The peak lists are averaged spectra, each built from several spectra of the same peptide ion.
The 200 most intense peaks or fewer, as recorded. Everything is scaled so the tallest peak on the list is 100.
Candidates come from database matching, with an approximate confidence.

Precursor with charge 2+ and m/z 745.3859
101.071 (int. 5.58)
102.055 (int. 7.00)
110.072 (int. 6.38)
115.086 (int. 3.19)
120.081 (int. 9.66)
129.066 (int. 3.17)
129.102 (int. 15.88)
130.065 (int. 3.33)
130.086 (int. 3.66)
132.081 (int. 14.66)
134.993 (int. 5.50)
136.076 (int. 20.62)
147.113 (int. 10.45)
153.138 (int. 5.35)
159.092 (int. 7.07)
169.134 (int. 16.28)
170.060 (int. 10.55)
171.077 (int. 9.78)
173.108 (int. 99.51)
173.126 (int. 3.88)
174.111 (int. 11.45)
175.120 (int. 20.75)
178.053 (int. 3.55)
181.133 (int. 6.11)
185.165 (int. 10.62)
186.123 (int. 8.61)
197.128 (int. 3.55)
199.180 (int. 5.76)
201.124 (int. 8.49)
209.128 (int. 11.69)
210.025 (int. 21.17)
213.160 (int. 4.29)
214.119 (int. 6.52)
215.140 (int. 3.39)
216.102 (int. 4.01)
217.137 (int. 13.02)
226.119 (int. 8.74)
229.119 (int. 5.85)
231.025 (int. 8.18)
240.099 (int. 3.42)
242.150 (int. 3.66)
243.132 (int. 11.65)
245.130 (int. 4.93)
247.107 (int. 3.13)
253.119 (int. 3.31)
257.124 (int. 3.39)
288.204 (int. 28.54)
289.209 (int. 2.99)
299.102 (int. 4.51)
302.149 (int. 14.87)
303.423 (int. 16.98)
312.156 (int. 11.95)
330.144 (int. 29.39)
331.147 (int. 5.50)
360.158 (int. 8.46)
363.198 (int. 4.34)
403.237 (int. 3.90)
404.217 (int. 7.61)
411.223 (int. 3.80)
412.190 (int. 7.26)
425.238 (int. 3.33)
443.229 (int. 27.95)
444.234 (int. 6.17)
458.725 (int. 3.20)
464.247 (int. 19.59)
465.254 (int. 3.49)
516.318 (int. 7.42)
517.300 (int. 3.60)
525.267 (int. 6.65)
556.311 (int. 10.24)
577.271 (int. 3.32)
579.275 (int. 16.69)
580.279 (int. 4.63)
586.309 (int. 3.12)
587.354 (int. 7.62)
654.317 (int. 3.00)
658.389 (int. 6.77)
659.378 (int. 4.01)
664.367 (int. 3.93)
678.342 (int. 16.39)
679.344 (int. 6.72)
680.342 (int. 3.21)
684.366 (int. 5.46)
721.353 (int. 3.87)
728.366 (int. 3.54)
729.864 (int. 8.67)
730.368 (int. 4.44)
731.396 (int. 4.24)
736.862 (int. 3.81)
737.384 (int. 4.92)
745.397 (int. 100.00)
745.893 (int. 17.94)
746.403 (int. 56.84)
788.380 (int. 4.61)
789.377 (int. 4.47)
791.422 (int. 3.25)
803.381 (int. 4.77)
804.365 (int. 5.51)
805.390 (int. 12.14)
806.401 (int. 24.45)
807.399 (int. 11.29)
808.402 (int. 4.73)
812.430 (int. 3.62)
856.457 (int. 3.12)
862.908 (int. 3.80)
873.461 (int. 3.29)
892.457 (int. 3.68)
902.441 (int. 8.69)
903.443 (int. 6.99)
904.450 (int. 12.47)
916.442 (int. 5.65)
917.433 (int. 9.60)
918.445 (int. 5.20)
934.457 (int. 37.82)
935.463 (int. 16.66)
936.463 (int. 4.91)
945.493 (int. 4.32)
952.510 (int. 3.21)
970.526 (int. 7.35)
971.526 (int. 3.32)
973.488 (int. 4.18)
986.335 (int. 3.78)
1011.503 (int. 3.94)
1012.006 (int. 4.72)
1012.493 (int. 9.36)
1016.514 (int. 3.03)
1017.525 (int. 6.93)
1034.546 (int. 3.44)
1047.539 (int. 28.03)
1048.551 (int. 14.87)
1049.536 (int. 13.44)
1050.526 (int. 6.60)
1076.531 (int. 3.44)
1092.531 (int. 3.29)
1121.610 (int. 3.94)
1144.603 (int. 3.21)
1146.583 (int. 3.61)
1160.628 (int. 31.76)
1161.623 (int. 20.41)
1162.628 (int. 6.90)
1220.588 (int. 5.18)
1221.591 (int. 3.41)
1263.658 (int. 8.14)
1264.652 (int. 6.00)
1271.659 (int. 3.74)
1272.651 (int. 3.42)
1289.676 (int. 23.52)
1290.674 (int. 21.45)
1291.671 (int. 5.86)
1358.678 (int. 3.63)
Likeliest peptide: (me)-WELLQQVDTSTR, probability 0.99
Formula: C65H104N18O22 | Calculated monoisotopic mass: 1488.7573 Da | Intensity explained: 52% | Bond coverage: 10 of 11 | Residues the ladder does not order: S10-T11
Explained peaks: 101.071 -> imm. Q, 102.055 -> imm. E, 159.092 -> imm. W, 173.108 -> a1, 174.111 -> a1 13C, 175.120 -> y1, 215.140 -> int. EL-CO, 242.150 -> int. LQ, 243.132 -> int. EL, 257.124 -> int. QQ, 302.149 -> a2, 330.144 -> b2, 331.147 -> b2 13C, 363.198 -> y3, 443.229 -> b3, 444.234 -> b3 13C, 458.725 -> y8-H2O++, 464.247 -> y4, 465.254 -> y4 13C, 556.311 -> b4, 579.275 -> y5, 580.279 -> y5 13C, 678.342 -> y6, 679.344 -> y6 13C, 680.342 -> y6 13C2, 684.366 -> b5, 736.862 -> p-NH3++, 745.397 -> p++, 745.893 -> p++ 13C, 788.380 -> y7-H2O, 789.377 -> y7-H2O 13C, 806.401 -> y7, 807.399 -> y7 13C, 808.402 -> y7 13C2, 812.430 -> b6, 916.442 -> y8-H2O, 917.433 -> y8-NH3, 918.445 -> y8-NH3 13C, 934.457 -> y8, 935.463 -> y8 13C, 936.463 -> y8 13C2, 1047.539 -> y9, 1048.551 -> y9 13C, 1160.628 -> y10, 1161.623 -> y10 13C, 1162.628 -> y10 13C2, 1271.659 -> y11-H2O, 1272.651 -> y11-H2O 13C, 1289.676 -> y11, 1290.674 -> y11 13C, 1291.671 -> y11 13C2

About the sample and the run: The sample is from Escherichia coli. The peptide ions were fragmented by HCD.